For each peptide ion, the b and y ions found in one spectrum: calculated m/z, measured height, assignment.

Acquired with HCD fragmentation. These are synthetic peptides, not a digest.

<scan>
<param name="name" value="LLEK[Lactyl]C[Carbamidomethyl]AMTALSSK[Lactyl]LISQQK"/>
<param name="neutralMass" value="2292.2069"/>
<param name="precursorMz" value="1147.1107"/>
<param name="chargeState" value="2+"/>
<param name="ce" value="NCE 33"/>
<mz>147.113 227.175 275.171 356.218 490.262 556.334 603.346 716.430 916.546 1003.578 1090.610 1203.694 1274.731 1375.779 1506.820</mz>
<h>5 34 19 17 100 16 49 31 13 17 33 19 20 31 13</h>
<ann>"y1" "b2" "y2" "b3" "y4" "b4" "y5" "y6" "y7" "y8" "y9" "y10" "y11" "y12" "y13"</ann>
</scan>

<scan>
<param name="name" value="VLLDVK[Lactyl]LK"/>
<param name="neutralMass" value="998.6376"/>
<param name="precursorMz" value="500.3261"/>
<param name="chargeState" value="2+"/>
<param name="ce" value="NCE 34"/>
<mz>147.113 213.160 260.197 326.244 394.250 441.271 460.313 559.381 674.408 787.492 900.576</mz>
<h>6 46 11 1 1 5 24 31 45 100 23</h>
<ann>"y1" "b2" "y2" "b3" "y6^2+" "b4" "y3" "y4" "y5" "y6" "y7"</ann>
</scan>

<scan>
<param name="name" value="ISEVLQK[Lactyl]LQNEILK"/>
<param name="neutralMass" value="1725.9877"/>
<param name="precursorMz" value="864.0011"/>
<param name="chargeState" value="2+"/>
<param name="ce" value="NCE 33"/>
<mz>147.113 201.123 260.197 330.166 429.234 502.324 616.366 744.425 857.509 1057.625</mz>
<h>100 77 26 74 41 24 16 39 41 34</h>
<ann>"y1" "b2" "y2" "b3" "b4" "y4" "y5" "y6" "y7" "y8"</ann>
</scan>

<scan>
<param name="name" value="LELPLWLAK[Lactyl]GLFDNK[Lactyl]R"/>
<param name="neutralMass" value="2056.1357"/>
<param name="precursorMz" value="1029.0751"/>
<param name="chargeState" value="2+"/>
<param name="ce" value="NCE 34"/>
<mz>175.119 243.134 356.218 375.235 489.278 751.373 921.479 1121.595 1192.632 1305.716 1491.795</mz>
<h>100 71 15 13 53 17 76 60 84 48 32</h>
<ann>"y1" "b2" "b3" "y2" "y3" "y5" "y7" "y8" "y9" "y10" "y11"</ann>
</scan>

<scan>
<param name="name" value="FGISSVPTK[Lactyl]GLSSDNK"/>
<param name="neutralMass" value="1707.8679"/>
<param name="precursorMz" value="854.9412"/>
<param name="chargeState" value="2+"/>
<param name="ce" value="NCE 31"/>
<mz>147.113 205.097 261.156 318.181 376.183 405.213 463.215 511.262 550.247 559.788 609.322 696.354 720.352 920.468 1021.516 1046.552 1118.569 1217.637 1304.669 1391.701</mz>
<h>53 14 15 13 5 8 10 4 15 18 1 6 8 8 10 2 100 7 4 16</h>
<ann>"y1" "b2" "y2" "b3" "y3" "b4" "y4" "y9^2+" "y5" "y10^2+" "y11^2+" "y13^2+" "y7" "y8" "y9" "b10" "y10" "y11" "y12" "y13"</ann>
</scan>

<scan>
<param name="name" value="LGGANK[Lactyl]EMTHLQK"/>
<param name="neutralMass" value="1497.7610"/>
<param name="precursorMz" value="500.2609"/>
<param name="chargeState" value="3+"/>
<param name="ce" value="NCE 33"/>
<mz>147.113 171.113 228.134 275.171 299.171 307.169 379.205 388.255 413.214 525.314 543.784 600.806 613.330 626.362 636.324 664.835 676.835 693.346 757.403 886.445 1086.561 1111.520 1200.604</mz>
<h>69 45 48 29 7 4 7 41 4 46 24 34 6 45 16 21 4 89 70 100 46 19 12</h>
<ann>"y1" "b2" "b3" "y2" "b4" "b6^2+" "y6^2+" "y3" "b5" "y4" "y8^2+" "y9^2+" "b6" "y5" "y10^2+" "y11^2+" "b12^2+" "y12^2+" "y6" "y7" "y8" "b10" "y9"</ann>
</scan>

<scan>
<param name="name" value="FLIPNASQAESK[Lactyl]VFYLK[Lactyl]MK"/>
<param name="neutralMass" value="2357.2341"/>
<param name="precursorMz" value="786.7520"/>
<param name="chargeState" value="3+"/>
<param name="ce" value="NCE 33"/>
<mz>147.113 261.160 278.153 374.244 451.246 478.269 585.340 591.353 656.377 743.409 754.417 871.467 901.485 942.504 993.006 1000.554 1049.548 1071.547 1158.579 1200.670 1287.702 1358.695 1416.744 1457.763 1487.781 1615.840 1702.872 1773.909</mz>
<h>12 95 22 9 2 67 2 46 8 3 55 7 100 8 7 54 4 11 8 10 18 4 9 2 10 3 3 2</h>
<ann>"y1" "b2" "y2" "b3" "y6^2+" "y3" "b5" "y4" "b6" "b7" "y5" "b8" "y6" "b9" "y16^2+" "y7" "y17^2+" "b10" "b11" "y8" "y9" "b12" "y10" "b13" "y11" "y12" "y13" "y14"</ann>
</scan>

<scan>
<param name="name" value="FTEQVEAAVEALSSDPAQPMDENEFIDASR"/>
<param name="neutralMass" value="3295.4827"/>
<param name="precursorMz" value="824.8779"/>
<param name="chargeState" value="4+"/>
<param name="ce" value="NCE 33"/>
<mz>175.119 249.123 262.151 333.188 448.215 506.225 561.299 605.293 708.367 712.312 805.373 837.410 860.386 876.410 951.453 961.415 975.478 1080.496 1104.521 1175.558 1195.523 1423.616</mz>
<h>38 7 8 31 29 6 14 8 32 21 16 7 10 28 23 6 15 13 14 11 23 100</h>
<ann>"y1" "b2" "y2" "y3" "y4" "b4" "y5" "b5" "y6" "y12^2+" "b7" "y7" "y15^2+" "b8" "y8" "y17^2+" "b9" "y9" "b10" "b11" "y10" "y12"</ann>
</scan>

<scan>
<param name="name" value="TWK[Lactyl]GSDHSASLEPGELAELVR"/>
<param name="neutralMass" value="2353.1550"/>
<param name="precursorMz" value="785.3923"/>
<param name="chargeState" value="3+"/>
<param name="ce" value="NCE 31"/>
<mz>175.119 274.187 288.134 294.179 387.271 442.698 488.250 492.280 516.314 556.801 565.249 587.351 621.791 686.312 692.378 700.435 735.894 747.331 804.423 829.478 884.390 886.499 905.453 933.963 971.422 983.552 984.453 1034.021 1042.459 1112.595 1129.491 1225.679 1242.575 1371.618 1470.780</mz>
<h>22 7 23 3 9 1 9 53 11 1 12 30 1 8 4 19 27 1 4 9 20 21 5 2 4 100 1 9 13 8 11 1 6 25 2</h>
<ann>"y1" "y2" "b2" "y5^2+" "y3" "b7^2+" "b3" "y9^2+" "y4" "y10^2+" "b10^2+" "y5" "b11^2+" "b12^2+" "y13^2+" "y6" "y14^2+" "b6" "y15^2+" "y7" "b7" "y8" "y17^2+" "y18^2+" "b8" "y9" "b18^2+" "y19^2+" "b9" "y10" "b10" "y11" "b11" "b12" "y14"</ann>
</scan>

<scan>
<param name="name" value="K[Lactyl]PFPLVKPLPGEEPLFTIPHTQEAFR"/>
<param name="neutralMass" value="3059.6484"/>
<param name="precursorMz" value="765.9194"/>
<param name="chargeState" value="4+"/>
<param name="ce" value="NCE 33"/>
<mz>175.119 298.176 444.720 445.245 490.302 493.246 519.612 522.267 546.844 655.381 656.999 751.373 752.924 754.450 778.915 843.436 857.993 872.811 882.545 888.432 936.468 984.994 985.485 1092.682 1098.569 1199.617 1346.685 1556.822</mz>
<h>11 13 6 34 3 27 3 3 4 5 9 12 4 10 10 4 5 5 6 5 4 20 100 10 6 11 5 4</h>
<ann>"y1" "b2" "y7^2+" "b3" "b8^2+" "y8^2+" "y13^3+" "y4" "b9^2+" "b5" "y17^3+" "y6" "b13^2+" "b6" "y13^2+" "y14^2+" "b15^2+" "y23^3+" "b7" "y7" "y16^2+" "y17^2+" "y8" "b9" "y9" "y10" "y11" "y13"</ann>
</scan>

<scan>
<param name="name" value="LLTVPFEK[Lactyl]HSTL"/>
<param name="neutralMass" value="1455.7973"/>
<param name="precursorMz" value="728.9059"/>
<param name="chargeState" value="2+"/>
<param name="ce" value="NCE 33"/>
<mz>132.102 227.175 233.150 320.182 328.223 427.292 457.241 515.764 657.357 786.399 933.468 1030.520 1129.589 1230.636 1343.721</mz>
<h>1 52 2 1 42 1 27 23 13 7 6 100 8 11 1</h>
<ann>"y1" "b2" "y2" "y3" "b3" "b4" "y4" "y8^2+" "y5" "y6" "y7" "y8" "y9" "y10" "y11"</ann>
</scan>

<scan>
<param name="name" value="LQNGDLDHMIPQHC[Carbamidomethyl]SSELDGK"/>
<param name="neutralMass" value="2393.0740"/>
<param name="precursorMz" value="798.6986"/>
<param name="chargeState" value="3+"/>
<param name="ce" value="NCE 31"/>
<mz>147.113 204.134 242.150 319.161 356.193 413.214 432.245 516.724 629.280 641.325 685.822 735.352 751.342 819.872 877.385 893.411 895.383 917.404 933.927 991.441 1019.951 1024.452 1032.442 1038.467 1076.973 1124.491 1137.536 1160.500 1257.553 1370.637 1501.677</mz>
<h>24 17 15 4 1 3 2 2 12 5 17 4 1 6 1 1 5 2 3 1 2 6 1 100 6 3 1 1 12 19 1</h>
<ann>"y1" "y2" "b2" "y3" "b3" "b4" "y4" "y9^2+" "y11^2+" "b6" "y12^2+" "y7" "y13^2+" "y14^2+" "y15^2+" "b8" "y8" "b16^2+" "y16^2+" "y17^2+" "y18^2+" "b9" "y9" "b18^2+" "y19^2+" "b20^2+" "b10" "y10" "y11" "y12" "y13"</ann>
</scan>